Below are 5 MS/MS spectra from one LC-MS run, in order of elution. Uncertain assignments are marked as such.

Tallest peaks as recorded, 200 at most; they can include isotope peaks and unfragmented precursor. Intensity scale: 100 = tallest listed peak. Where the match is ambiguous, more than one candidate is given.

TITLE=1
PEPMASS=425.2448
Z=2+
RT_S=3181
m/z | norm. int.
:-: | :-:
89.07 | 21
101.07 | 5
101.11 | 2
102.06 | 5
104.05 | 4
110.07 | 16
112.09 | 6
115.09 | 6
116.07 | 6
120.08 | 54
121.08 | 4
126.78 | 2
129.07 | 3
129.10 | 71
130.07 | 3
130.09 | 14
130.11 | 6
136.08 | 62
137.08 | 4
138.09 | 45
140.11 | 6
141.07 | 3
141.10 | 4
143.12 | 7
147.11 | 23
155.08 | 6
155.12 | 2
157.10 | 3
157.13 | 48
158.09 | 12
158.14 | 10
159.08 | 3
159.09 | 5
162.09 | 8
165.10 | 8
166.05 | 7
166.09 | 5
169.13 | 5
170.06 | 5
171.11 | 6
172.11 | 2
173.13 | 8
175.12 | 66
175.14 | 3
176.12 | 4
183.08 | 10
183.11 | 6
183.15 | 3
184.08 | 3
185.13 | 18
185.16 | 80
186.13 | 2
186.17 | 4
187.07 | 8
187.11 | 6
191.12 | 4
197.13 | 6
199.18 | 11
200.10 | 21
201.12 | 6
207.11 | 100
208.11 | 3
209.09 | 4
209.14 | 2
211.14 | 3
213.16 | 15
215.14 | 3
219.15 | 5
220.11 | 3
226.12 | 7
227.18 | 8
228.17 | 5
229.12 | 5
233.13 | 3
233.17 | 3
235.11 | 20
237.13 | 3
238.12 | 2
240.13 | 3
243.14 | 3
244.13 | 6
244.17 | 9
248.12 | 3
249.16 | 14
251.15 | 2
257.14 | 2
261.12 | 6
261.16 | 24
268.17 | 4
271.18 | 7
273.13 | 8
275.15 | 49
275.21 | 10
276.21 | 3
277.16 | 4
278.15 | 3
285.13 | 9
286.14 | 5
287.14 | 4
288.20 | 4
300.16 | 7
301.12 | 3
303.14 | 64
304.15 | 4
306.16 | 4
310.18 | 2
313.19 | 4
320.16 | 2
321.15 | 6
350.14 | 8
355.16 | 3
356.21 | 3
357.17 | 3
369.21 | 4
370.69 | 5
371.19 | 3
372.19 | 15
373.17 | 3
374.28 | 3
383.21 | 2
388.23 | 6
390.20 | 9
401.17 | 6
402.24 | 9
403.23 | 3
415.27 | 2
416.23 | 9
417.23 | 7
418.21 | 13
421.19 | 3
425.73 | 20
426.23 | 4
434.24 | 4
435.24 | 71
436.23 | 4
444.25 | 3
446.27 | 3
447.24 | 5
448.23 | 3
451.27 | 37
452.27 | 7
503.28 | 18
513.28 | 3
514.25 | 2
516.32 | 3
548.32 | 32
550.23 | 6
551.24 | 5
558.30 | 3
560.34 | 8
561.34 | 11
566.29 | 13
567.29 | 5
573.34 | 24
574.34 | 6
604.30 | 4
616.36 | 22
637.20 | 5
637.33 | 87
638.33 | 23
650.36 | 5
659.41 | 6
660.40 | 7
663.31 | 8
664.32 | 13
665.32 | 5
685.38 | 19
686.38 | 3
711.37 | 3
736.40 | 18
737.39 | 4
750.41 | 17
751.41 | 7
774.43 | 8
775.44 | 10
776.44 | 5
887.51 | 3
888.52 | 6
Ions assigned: 175.12 = y1+ +R | 288.20 = y2+ +L | 451.27 = y3+ +Y | 566.29 = y4+ +D | 637.33 = y5+ +A | 750.41 = y6+ +I | 213.16 = b2+ +VI | 158.09 = y1-NH3+ | 271.18 = y2-NH3+ | 434.24 = y3-NH3+ | 185.16 = a2+ | 300.16 = IAD internal | 350.14 = ADY internal | 112.09 = imm(R-NH3) | 136.08 = imm(Y) | 137.08 = imm(Y) iso1 | 176.12 = y1+ iso1 | 186.17 = a2+ iso1 | 452.27 = y3+ iso1 | 567.29 = y4+ iso1 | 638.33 = y5+ iso1
Candidate peptides:
- VIADYLR, 90%
Molecular formula: C39H64N10O11
Mass error: -0.7 ppm
Source protein: GTPase Der (der, Q1LLJ5)
Stretches of unproven order: none

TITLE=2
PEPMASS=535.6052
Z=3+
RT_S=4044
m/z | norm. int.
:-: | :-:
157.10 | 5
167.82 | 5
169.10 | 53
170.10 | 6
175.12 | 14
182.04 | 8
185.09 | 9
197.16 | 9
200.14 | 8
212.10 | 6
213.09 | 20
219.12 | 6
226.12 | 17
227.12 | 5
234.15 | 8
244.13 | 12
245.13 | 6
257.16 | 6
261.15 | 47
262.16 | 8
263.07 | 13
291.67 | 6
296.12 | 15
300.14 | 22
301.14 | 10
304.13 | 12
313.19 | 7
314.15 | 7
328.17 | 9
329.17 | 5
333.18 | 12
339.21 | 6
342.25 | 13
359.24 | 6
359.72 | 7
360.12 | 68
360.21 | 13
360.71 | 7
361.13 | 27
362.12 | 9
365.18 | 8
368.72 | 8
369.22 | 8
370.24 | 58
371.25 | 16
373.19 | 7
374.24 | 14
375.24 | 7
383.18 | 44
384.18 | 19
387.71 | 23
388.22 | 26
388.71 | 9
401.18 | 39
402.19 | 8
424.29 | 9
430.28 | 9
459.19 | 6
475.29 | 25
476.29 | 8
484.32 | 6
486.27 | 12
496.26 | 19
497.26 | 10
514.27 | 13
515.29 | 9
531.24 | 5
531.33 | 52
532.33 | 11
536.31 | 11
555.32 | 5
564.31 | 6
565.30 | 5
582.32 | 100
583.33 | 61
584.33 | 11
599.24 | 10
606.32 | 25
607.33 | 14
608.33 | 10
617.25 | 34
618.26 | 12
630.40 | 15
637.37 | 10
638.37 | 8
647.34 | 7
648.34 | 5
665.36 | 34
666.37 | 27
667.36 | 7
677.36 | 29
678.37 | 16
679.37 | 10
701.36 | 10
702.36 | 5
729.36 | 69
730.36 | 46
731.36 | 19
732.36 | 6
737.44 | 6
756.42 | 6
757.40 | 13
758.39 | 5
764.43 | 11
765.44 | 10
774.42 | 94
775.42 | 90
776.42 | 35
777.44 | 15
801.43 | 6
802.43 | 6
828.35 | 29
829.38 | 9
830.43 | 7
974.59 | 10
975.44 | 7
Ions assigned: 175.12 = y1+ +R | 359.24 = y3+ +LA | 430.28 = y4+ +A | 531.33 = y5+ +T | 630.40 = y6+ +V | 617.25 = b5+ | 828.35 = b7+ +PN | 257.16 = y5-H2O++ | 486.27 = y9-NH3++ | 599.24 = b5-H2O+ | 532.33 = y5+ iso1 | 618.26 = b5+ iso1
Candidate peptides:
- ERESDPNFVTALAR, 90%
Molecular formula: C68H109N21O24
Mass error: -1.0 ppm
Source protein: Transcriptional regulator, IclR-family (Rmet_2652, Q1LJZ9)
Stretches of unproven order: E1-D5, P6-N7, L12-A13
Probable co-eluting peptide: KAGLPDM[+15.9949]VPAMTINK (3+, m/z 534.62): 200.14 = b2+ | 261.15 = y2+ | 370.24 = b4+ | 374.24 = y3+ | 475.29 = y4+ | 582.32 = b6+ | 677.36 = y6+ | 729.36 = b7+ | 774.42 = y7+

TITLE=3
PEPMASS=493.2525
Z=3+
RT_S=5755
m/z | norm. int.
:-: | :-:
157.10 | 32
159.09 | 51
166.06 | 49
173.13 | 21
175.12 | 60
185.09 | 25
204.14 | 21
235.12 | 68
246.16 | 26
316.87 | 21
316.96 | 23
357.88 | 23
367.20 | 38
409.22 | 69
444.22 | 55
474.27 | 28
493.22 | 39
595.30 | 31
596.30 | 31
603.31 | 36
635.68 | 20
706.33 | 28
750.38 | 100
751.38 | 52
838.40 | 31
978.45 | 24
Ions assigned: 175.12 = y1+ +R | 246.16 = y2+ +A | 409.22 = y3+ +Y | 595.30 = y4+ +W | 838.40 = y6+ +DQ | 157.10 = b2+ +GV | 706.33 = y5-NH3+ | 159.09 = imm(W)
Candidate peptides:
- GVPSLSVDQWYAR, 98%
Molecular formula: C67H100N18O20
Mass error: -0.3 ppm
Source protein: Alpha/beta hydrolase putative prolyl aminopeptidase (Rmet_5267, Q1LCK0)
Stretches of unproven order: G1-V2, P3-V7, D8-Q9

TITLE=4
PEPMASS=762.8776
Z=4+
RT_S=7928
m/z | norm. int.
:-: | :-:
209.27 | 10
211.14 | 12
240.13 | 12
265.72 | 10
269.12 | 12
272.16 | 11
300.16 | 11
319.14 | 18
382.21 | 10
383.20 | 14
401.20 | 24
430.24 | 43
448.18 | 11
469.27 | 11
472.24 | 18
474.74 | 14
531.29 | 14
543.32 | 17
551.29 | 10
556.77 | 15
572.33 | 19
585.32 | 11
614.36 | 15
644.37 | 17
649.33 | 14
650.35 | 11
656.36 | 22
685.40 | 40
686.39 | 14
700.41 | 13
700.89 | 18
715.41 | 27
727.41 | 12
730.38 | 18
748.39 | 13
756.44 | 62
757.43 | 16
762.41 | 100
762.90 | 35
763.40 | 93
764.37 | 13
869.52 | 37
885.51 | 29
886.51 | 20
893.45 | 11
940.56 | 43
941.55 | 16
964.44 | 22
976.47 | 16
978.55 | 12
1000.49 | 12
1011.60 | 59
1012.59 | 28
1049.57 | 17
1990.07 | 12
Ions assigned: 531.29 = y4+ | 644.37 = y5+ +L | 715.41 = y6+ +A | 885.51 = y8+ +GL | 551.29 = b6+ | 650.35 = b7+ +V | 474.74 = b10-H2O++
Candidate peptides:
- VHGLSGVMQGEM[+15.9949]LEFPGNTYGLALNLER, 30%
- VHGLSGVM[+15.9949]QGEMLEFPGNTYGLALNLER, 25%
- anything else, 45%
Positional isomers that this scan does not fully resolve.

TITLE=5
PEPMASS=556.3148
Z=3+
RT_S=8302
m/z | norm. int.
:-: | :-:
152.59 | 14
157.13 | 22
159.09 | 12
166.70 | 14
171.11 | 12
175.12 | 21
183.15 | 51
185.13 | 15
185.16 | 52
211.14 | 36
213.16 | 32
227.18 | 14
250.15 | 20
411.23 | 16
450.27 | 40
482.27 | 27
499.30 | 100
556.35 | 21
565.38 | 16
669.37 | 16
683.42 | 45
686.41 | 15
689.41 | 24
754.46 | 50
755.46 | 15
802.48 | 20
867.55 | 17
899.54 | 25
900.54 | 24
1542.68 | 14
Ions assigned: 175.12 = y1+ +R | 499.30 = y4+ +PNL | 250.15 = y4++ | 683.42 = y6+ +AL | 754.46 = y7+ +A | 482.27 = y4-NH3+ | 669.37 = y13-NH3++ | 755.46 = y7+ iso1
Candidate peptides:
- AAIGVDAAMLAALPNLR, 90%
Molecular formula: C73H127N21O21S
Mass error: -0.6 ppm
Source protein: 2-oxo-carboxylic acid reductase (Glyoxalate reductase) (2-ketoaldonate reductase) (gyaR, Q1LCJ3)
Stretches of unproven order: A1-L10, A12-L13, P14-L16

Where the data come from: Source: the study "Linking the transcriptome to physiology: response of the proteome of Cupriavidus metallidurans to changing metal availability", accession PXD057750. The sample was obtained from Cupriavidus metallidurans CH34. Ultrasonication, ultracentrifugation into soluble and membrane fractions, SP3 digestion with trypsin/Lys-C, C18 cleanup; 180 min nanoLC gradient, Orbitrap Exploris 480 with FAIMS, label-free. Conditions of this sample: medium: Tris-buffered mineral salt medium with sodium gluconate. The proteins had been digested by trypsin. Which instrument and fragmentation? Orbitrap Exploris 480 and HCD.